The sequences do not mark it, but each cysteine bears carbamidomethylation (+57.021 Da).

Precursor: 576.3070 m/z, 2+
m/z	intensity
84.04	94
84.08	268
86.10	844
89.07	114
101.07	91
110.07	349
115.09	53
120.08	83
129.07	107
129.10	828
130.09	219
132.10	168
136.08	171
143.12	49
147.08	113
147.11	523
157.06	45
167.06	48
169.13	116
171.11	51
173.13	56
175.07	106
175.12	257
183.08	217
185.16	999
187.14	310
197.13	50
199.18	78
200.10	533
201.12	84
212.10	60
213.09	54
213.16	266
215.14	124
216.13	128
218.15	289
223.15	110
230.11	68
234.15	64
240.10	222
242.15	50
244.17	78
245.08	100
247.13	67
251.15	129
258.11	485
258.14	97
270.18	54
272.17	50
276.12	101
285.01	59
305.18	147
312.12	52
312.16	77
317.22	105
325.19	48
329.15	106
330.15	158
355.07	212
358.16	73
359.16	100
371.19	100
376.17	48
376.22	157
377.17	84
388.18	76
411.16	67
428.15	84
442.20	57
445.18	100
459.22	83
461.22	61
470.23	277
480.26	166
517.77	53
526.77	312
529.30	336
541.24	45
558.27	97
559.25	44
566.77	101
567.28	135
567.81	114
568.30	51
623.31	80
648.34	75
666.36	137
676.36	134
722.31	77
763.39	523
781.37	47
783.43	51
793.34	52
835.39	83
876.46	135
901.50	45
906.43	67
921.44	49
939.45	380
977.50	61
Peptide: VLGTDHPDVAK
Probability correct: 99%
Modifications: none; Precursor error: +1.0 ppm; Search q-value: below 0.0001; From protein: Kinesin light chain 4 (Klc4, Q9DBS5); Residues whose order the peaks leave open: P7-D8
Marked peaks:
- a_2, 185.16
- Imm-L/I, 86.10
- y_1-H2O, 129.10
- y_1, 147.11
- y_9, 939.45
- Imm-H, 110.07
- y_5, 529.30
- y_10++, 526.77
- y_2, 218.15
- y_9++, 470.23
- Imm-K-NH3, 84.08
- b_2, 213.16
- y_1-NH3, 130.09
- y_6, 666.36
- y_3, 317.22
- y_2-NH3, 201.12
- b_8, 835.39
- b_6, 623.31
- b_6++, 312.16
- y_6-H2O, 648.34
- internal GTDH, 411.16
- y_9-H2O++, 461.22
- b_3, 270.18
- y_10-H2O++, 517.77
- y_9-H2O, 921.44
- y_7, 781.37

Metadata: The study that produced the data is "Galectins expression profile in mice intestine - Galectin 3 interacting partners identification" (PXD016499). Organism(s): Mus musculus. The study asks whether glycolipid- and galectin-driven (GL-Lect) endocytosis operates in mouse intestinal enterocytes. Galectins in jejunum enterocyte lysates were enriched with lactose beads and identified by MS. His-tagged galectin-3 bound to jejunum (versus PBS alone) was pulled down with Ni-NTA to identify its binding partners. The sample: strain: C57BL/6; material: jejunum enterocytes. The sample was digested using trypsin. Peptide fragmentation: HCD.